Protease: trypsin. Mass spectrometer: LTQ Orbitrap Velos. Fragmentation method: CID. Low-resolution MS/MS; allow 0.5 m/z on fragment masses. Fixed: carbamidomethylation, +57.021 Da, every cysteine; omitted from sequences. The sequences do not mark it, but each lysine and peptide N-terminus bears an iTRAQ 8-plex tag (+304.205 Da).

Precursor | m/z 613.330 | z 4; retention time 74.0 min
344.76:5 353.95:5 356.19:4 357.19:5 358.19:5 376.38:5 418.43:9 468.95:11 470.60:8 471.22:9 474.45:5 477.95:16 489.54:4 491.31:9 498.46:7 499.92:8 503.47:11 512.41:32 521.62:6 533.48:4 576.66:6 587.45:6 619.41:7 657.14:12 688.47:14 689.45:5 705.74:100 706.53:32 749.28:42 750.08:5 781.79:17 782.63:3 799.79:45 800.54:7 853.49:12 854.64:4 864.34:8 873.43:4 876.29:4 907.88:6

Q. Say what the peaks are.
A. 705.74 -> y12 2+, 799.79 -> y14 2+, 749.28 -> y13 2+, 477.95 -> b6 2+, 688.47 -> b4-H2O, 657.14 -> y11 2+, 853.49 -> b5, 491.31 -> b2, 619.41 -> b3, 587.45 -> y5, 376.38 -> b1, 474.45 -> y4, 854.64 -> b5 isotope

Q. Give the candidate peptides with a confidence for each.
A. ADQSFTSPPPRDFLLDIAR [high, 99%]

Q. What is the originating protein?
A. Transcription initiation factor TFIID subunit 9B (Taf9b, Q62880, Rattus norvegicus), residues 79 to 97; the same sequence is also encoded elsewhere (other genes: 1).

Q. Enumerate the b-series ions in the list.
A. b1, b2, b3, b5 and b6.

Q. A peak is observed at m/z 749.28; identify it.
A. The identity of the m/z 749.28 peak is y13 2+: the last 13 residues (SPPPRDFLLDIAR), charge 2+.